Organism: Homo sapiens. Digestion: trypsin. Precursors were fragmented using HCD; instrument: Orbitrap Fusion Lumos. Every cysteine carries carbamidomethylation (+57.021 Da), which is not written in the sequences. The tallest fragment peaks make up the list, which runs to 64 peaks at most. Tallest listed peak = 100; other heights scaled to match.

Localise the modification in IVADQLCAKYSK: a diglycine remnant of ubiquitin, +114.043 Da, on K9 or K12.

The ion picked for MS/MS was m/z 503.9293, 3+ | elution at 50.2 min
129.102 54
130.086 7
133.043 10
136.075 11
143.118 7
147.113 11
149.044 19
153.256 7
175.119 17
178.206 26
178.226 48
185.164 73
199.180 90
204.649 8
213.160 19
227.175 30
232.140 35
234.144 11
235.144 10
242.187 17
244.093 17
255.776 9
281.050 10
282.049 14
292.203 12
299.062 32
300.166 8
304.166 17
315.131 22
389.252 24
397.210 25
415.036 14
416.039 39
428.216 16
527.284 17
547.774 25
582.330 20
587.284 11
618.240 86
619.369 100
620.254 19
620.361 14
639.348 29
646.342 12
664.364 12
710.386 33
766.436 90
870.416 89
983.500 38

The site that agrees with y1 at 147.113, y2 at 234.144 and y3 at 397.210 is K9 and not K12. The modification sits at K9, so the peptide is IVADQLCAK[GG]YSK.

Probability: 0.99
Assigned peaks: {"y1": 147.113, "y2": 234.144, "y3": 397.210, "y4": 639.348, "y5": 710.386, "y6": 870.416, "y7": 983.500, "b2": 213.160, "b5": 527.284, "y1-H2O": 129.102, "y1-NH3": 130.086, "y8-NH3++": 547.774, "a2": 185.164, "ADQ internal": 315.131, "ADQL internal": 428.216, "Imm-C(cam)": 133.043, "Imm-Y": 136.075}